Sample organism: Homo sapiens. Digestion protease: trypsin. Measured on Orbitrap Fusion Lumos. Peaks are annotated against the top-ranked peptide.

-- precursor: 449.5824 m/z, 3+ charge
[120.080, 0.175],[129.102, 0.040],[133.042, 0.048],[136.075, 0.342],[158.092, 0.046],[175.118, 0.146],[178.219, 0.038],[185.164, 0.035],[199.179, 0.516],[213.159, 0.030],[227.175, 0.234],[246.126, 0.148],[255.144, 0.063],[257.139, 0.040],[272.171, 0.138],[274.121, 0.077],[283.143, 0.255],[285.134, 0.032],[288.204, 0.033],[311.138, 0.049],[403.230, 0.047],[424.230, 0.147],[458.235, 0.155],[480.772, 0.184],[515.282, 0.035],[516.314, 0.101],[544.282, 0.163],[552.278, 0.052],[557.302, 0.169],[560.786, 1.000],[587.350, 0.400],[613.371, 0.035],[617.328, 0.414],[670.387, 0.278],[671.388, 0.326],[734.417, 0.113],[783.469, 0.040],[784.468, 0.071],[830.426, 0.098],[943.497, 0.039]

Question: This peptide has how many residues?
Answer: Residue count: 11.

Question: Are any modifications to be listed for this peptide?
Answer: Yep: carbamidomethylation on C3.

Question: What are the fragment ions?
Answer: 175.118 = y1, 544.282 = y5, 424.230 = y7++, 480.772 = y8++, 560.786 = y9++, 617.328 = y10++, 227.175 = b2, 158.092 = y1-NH3, 830.426 = y7-NH3, 552.278 = y9-NH3++, 199.179 = a2, 246.126 = internal LC[Carbamidomethyl]-CO, 274.121 = internal LC[Carbamidomethyl], 120.080 = F immonium, 133.042 = C(cam) immonium

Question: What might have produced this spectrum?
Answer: ILC[Carbamidomethyl]LFRPQSGR
Conf.: confident
Competing matches: none found
Probable second peptide in the scan: ILLVGEPR (2+), giving 272.171 = y2, 458.235 = y4, 557.302 = y5, 670.387 = y6, 783.469 = y7